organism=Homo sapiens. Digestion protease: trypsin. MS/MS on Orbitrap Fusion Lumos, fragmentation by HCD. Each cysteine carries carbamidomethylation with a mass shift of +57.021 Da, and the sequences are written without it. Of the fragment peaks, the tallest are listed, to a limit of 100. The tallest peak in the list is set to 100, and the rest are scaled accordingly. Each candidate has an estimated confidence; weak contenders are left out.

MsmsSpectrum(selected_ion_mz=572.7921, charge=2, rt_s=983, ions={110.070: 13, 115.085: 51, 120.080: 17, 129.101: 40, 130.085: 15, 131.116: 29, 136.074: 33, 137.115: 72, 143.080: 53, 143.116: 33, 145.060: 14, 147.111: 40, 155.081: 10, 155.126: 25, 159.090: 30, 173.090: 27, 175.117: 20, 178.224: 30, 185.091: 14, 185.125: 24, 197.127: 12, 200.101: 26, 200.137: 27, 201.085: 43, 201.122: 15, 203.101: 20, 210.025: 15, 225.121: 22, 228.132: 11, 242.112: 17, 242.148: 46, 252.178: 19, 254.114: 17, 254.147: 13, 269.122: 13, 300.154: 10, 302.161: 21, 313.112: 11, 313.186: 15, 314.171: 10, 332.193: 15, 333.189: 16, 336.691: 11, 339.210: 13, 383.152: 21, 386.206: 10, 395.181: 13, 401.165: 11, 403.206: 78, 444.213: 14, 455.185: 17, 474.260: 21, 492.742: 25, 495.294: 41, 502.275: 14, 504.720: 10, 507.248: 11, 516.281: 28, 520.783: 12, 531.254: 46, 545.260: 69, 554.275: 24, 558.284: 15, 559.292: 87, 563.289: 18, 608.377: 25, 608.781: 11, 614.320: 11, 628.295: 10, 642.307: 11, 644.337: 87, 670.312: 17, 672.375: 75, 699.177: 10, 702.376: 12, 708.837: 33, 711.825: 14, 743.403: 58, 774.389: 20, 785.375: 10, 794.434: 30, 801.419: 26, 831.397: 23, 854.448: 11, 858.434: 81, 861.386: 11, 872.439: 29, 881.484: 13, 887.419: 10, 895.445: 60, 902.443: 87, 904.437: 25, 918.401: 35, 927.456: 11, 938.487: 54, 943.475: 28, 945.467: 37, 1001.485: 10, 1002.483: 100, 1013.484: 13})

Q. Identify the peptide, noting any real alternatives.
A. {"AAGSGELGVTM[+15.9949]K[+8.0142]": "99%"}

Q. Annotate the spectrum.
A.
m/z 115.085: a2
m/z 137.115: y1-H2O
m/z 143.080: b2
m/z 155.126: y1
m/z 200.101: b3
m/z 269.122: b4-H2O
m/z 300.154: internal GEL
m/z 302.161: y2
m/z 336.691: y6^2
m/z 339.210: y3-CH4SO
m/z 403.206: y3
m/z 455.185: b6-H2O
m/z 492.742: y10-H2O^2
m/z 495.294: y5-CH4SO
m/z 502.275: y4
m/z 559.292: y5
m/z 608.377: y6-CH4SO
m/z 672.375: y6
m/z 794.434: y8-CH4SO
m/z 801.419: y7
m/z 858.434: y8
m/z 927.456: y9-H2O
m/z 938.487: y10-CH4SO
m/z 945.467: y9
m/z 1002.483: y10

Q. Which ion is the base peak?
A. The peak at m/z 1002.483 is y10: the last 10 residues (GSGELGVTMK), charge 1+.

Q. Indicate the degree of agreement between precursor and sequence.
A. By calculation the m/z is 572.7915, which means an error of +1.0 ppm.